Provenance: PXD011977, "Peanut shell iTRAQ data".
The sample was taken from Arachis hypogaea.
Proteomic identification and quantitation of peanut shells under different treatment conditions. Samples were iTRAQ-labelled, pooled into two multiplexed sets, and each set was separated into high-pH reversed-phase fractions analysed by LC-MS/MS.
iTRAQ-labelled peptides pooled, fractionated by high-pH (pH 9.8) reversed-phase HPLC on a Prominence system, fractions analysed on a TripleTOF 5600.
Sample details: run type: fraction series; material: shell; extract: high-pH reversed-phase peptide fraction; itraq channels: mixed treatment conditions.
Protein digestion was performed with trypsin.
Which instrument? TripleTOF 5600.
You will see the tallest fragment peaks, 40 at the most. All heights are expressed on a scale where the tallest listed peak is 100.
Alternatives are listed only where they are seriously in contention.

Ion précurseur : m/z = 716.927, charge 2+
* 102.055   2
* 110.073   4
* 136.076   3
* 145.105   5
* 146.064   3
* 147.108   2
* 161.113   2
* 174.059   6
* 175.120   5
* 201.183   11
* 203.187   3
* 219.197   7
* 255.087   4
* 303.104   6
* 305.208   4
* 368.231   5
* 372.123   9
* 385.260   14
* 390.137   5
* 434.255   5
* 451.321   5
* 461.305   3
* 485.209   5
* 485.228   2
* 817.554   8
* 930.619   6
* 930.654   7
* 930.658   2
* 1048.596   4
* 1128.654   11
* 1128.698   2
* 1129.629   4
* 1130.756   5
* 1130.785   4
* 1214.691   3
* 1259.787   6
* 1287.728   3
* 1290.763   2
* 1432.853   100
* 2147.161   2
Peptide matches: {"(ac)-MESILK(itraq8)PLR": "99%"}
PTMs: acetylation on the N-terminus and an iTRAQ 8-plex tag on K6 | Monoisotopic mass: 1431.8426 Da | Explained intensity: 65% | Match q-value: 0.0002 | Taxon: Arachis hypogaea
Annotation: y1 (175.12); y3 (385.26); y4 (817.55); y5 (930.65); y7 (1130.76); y8 (1259.79); b1 (174.06); b2 (303.10); b3 (390.14); b6 (1048.60); y3-NH3 (368.23); b3-H2O (372.12); b4-H2O (485.21); a1 (146.06); precursor (1432.85); imm. E (102.06)